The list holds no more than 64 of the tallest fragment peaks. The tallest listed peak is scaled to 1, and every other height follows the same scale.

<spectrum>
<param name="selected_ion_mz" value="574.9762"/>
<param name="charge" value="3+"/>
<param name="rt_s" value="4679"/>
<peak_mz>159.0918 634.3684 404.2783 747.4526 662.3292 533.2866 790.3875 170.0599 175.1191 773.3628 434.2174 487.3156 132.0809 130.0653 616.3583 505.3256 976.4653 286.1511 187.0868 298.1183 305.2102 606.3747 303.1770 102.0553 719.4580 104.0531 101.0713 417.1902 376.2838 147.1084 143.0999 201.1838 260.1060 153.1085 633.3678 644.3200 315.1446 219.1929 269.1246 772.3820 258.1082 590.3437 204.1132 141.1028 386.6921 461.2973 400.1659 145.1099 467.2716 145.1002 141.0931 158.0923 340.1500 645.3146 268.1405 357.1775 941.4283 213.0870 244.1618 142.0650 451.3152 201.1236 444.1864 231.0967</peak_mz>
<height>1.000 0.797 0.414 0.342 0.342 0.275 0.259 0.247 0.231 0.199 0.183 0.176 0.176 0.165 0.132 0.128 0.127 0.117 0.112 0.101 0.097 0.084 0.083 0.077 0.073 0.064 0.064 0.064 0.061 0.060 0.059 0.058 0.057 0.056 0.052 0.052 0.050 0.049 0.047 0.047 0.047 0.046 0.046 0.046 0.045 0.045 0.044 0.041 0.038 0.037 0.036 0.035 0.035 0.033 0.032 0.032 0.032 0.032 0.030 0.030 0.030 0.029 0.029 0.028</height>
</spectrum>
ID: [iTRAQ8plex]-VTEIWQEVMQR
Confidence: almost certain, 99%
Formula: C69[13C]7H123N20[15N]O22S; Theoretical neutral mass: 1721.9077 Da; Precursor error: -0.6 ppm; Bond coverage: 10 of 10; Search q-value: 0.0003; From protein: Extracellular superoxide dismutase [Cu-Zn] (SOD3, P08294); Protein positions: 42-52; Order not shown by the fragments: none
Fragment matches: 101.0713: imm(Q) | 102.0553: imm(E) | 104.0531: imm(M) | 158.0923: y1-NH3 | 159.0918: imm(W) | 175.1191: y1 | 213.0870: int. TE-H2O | 231.0967: int. TE | 258.1082: int. QE | 260.1060: int. MQ | 286.1511: y2-NH3 | 303.1770: y2 | 305.2102: tag ion | 315.1446: int. WQ | 357.1775: int. QEV | 376.2838: a1 | 386.6921: y6-H2O(2+) | 404.2783: b1 | 417.1902: y3-NH3 | 434.2174: y3 | 444.1864: int. WQE | 487.3156: b2-H2O | 505.3256: b2 | 533.2866: y4 | 606.3747: a3 | 616.3583: b3-H2O | 634.3684: b3 | 644.3200: y5-H2O | 662.3292: y5 | 719.4580: a4 | 747.4526: b4 | 772.3820: y6-H2O | 773.3628: y6-NH3 | 790.3875: y6 | 976.4653: y7

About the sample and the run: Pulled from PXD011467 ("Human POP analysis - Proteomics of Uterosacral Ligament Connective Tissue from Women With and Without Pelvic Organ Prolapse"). Species sampled: Homo sapiens. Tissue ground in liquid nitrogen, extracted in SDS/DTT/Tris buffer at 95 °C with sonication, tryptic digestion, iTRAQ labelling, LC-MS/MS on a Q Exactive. Recorded for this sample: material: uterosacral ligament connective tissue. Protease for the digest: trypsin. Note that the instrument was Q Exactive.